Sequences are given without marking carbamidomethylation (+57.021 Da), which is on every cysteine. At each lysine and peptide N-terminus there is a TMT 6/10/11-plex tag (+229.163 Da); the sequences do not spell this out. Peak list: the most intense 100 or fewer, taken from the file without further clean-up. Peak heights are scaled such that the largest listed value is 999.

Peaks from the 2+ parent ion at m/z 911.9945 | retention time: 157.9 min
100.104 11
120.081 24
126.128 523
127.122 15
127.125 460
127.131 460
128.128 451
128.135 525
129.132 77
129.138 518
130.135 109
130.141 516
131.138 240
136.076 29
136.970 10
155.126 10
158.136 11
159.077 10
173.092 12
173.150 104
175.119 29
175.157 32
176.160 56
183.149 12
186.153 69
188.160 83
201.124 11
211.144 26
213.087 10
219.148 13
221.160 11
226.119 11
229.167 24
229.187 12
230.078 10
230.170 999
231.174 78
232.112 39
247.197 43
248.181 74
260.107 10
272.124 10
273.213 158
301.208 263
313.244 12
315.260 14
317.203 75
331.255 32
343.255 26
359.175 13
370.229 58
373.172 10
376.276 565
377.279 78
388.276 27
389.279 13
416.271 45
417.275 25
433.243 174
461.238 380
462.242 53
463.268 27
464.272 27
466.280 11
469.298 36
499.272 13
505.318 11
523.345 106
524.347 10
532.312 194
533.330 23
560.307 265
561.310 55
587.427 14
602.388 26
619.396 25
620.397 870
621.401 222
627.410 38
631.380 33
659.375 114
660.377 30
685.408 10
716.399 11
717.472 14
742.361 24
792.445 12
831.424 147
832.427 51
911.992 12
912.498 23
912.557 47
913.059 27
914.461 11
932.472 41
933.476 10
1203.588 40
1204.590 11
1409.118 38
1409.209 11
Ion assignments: imm F = 120.081, reporter = 126.128, reporter = 127.122, reporter = 127.125, reporter = 127.131, reporter = 128.128, reporter = 128.135, reporter = 129.132, reporter = 129.138, reporter = 130.135, reporter = 130.141, reporter = 131.138, internal TV = 201.124, internal DP = 213.087, intact tag = 230.170, intact tag isotope = 231.174, internal CV-CO = 232.112, internal CV = 260.107, internal VGD = 272.124, a1 = 273.213, b1 = 301.208, internal CVV = 359.175, internal VGDT = 373.172, y1 = 376.276, y1 isotope = 377.279, a2 = 433.243, b2 = 461.238, b2 isotope = 462.242, y2 = 523.345, y2 isotope = 524.347, a3 = 532.312, b3 = 560.307, b3 isotope = 561.310, y3-H2O = 602.388, y3 = 620.397, y3 isotope = 621.401, a4 = 631.380, b4 = 659.375, b4 isotope = 660.377, b5 = 716.399, y5 = 792.445, b6 = 831.424, b6 isotope = 832.427, prec 2+ = 911.992, prec 2+ isotope = 912.498, b7-H2O = 914.461, b7 = 932.472, b7 isotope = 933.476, b10 = 1203.588, b10 isotope = 1204.590
Ranked matches: {"ACVVGDTVGDPFK": "99%"}
Modified residues: only the fixed ones; Chemical formula: C75[13C]8H133N17[15N]2O24S; Bond coverage: 11 of 12; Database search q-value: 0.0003; Precursor neutral mass: 1821.974 Da; Residues the ladder does not order: G9-D10

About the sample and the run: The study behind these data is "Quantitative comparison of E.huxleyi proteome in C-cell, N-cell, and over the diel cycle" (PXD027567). This one is from Emiliania huxleyi. Digest: trypsin. MS2 spectra: HCD, acquired on Q Exactive HF.